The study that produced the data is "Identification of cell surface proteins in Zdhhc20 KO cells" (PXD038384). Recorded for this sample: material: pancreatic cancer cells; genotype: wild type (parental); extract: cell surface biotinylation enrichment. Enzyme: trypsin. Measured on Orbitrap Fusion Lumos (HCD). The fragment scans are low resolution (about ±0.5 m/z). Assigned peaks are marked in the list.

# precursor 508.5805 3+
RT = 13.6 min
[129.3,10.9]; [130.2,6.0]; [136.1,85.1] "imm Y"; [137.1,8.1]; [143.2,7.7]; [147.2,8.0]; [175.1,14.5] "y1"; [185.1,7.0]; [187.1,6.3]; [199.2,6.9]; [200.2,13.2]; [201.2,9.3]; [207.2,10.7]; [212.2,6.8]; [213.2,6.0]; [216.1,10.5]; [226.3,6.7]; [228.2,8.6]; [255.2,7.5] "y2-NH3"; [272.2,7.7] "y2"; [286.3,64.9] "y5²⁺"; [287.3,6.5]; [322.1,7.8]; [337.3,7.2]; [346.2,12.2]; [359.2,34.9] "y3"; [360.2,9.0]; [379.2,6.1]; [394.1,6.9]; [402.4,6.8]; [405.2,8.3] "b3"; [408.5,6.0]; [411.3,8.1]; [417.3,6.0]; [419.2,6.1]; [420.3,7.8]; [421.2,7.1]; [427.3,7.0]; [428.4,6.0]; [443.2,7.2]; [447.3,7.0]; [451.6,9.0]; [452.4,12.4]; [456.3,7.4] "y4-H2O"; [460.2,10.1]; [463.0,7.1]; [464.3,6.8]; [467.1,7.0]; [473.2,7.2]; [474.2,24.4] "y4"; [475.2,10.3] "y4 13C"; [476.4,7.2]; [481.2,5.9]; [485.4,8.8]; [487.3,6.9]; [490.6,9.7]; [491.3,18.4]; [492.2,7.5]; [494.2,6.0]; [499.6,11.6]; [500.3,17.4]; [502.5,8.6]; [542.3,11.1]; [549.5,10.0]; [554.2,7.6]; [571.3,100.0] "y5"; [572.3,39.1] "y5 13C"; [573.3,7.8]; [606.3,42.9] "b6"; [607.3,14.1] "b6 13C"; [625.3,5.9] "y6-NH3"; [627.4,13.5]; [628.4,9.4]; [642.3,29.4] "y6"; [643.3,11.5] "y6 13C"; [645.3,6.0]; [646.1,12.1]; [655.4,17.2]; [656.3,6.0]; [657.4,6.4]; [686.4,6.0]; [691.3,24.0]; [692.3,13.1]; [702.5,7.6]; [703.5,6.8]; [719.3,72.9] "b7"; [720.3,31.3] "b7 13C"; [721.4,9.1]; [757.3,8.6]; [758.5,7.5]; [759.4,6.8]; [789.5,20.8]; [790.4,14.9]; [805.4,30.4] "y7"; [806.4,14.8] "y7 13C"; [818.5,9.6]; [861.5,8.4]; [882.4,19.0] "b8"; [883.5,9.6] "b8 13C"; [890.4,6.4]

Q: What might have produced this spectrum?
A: RM[Oxidation]TGSGIYAPDSPR
How sure: secure, 99%
Close rivals: nothing close

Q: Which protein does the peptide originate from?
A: Pantetheinase (Vnn1, Q9Z0K8), residues 275 to 288.

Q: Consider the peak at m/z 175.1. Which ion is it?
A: Assignment for m/z 175.1: y1, i.e. the last residue (R), charge 1+.

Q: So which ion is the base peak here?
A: Ion: y5. m/z: 571.3. Corresponds to the last 5 residues (PDSPR), charge 1+.

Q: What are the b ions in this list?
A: b3, b6, b7 and b8.